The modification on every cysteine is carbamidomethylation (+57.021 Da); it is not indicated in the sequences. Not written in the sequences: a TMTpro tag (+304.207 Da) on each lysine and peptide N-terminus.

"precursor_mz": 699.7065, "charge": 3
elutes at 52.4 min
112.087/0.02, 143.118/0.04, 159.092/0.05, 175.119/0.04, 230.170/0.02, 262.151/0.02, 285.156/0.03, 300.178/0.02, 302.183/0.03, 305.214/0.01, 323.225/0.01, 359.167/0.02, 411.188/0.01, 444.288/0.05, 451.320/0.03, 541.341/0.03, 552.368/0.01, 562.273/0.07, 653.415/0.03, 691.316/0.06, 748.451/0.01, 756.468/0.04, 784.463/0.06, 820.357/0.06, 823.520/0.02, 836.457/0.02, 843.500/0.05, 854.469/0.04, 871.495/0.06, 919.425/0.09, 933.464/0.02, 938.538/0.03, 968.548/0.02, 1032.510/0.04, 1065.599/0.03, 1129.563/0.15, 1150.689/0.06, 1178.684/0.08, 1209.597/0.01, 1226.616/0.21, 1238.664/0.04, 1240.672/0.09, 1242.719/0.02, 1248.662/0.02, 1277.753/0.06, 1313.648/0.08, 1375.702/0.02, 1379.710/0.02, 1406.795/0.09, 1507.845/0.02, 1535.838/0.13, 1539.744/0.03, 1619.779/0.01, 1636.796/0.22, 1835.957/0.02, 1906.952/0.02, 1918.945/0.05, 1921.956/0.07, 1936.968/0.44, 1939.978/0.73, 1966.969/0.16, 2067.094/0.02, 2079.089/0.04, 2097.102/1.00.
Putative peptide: RPPESPPIVEEWNSR (prob. 99%)
Modified residues: only the fixed ones; Precursor mass error: +0.1 ppm; Matched intensity: 59%; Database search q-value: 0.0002; Stretches of unproven order: P3-E4, W12-N13
Fragment annotation:
175.119	y1
262.151	y2
562.273	y4
691.316	y5
820.357	y6
919.425	y7
1032.510	y8
1129.563	y9
1226.616	y10
1313.648	y11
1539.744	y13
1636.796	y14
784.463	b4
871.495	b5
968.548	b6
1065.599	b7
1178.684	b8
1277.753	b9
1406.795	b10
1535.838	b11
1835.957	b13
359.167	y3-NH3
1209.597	y10-NH3
1619.779	y14-NH3
541.341	b2-NH3
854.469	b5-NH3
756.468	a4
843.500	a5
1150.689	a8
1507.845	a11
2097.102	prec
411.188	PPES internal
112.087	imm(R-NH3)
159.092	imm(W)
305.214	cleaved tag

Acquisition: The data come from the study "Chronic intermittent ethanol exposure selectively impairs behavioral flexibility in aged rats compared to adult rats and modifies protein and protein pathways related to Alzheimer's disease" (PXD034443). Material from Rattus norvegicus was analysed. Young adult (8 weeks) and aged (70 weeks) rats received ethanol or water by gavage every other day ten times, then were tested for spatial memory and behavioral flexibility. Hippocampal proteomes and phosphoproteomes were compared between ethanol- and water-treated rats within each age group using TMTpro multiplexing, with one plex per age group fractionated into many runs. Recorded for this sample: material: hippocampus; time: aged (70 weeks old at start); tmt mix: ethanol gavage and water gavage rats; fraction: 17. The proteins underwent trypsin digestion. Measured on Q Exactive HF.